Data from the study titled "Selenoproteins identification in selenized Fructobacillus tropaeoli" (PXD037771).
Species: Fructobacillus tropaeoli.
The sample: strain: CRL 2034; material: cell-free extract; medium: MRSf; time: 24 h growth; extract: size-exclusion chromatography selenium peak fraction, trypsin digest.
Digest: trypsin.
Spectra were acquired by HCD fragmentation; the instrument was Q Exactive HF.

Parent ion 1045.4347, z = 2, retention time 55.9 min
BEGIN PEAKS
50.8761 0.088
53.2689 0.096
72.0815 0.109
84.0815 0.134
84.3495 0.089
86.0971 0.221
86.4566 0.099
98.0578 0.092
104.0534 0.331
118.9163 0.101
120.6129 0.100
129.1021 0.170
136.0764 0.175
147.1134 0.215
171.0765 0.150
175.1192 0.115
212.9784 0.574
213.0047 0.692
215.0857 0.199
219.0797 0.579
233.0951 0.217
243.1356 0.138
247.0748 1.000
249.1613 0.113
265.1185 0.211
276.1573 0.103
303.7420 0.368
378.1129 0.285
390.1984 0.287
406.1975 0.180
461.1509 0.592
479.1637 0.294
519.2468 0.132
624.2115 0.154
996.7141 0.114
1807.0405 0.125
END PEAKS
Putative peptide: DMMTYLEVSQDEEENEK - 90%
Chemical formula: C85H132N20O37S2
Matched intensity: 66%
Cleavages seen: 7 of 16
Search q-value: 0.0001
Protein match: Peptide deformylase (def, A0A3F3GWE4)
Explained peaks:
| m/z | ion |
|---|---|
| 72.0815 | V immonium |
| 84.0815 | K-NH3 immonium |
| 86.0971 | L/I immonium |
| 104.0534 | M immonium |
| 129.1021 | y1-H2O |
| 136.0764 | Y immonium |
| 147.1134 | y1 |
| 215.0857 | internal-MT-H2O |
| 219.0797 | a2 |
| 233.0951 | internal-MT |
| 243.1356 | internal-LE |
| 247.0748 | b2 |
| 265.1185 | internal-TY |
| 276.1573 | y2 |
| 378.1129 | b3 |
| 390.1984 | y3 |
| 406.1975 | internal-YLE |
| 461.1509 | b4-H2O |
| 479.1637 | b4 |
| 519.2468 | y4 |
| 624.2115 | b5-H2O |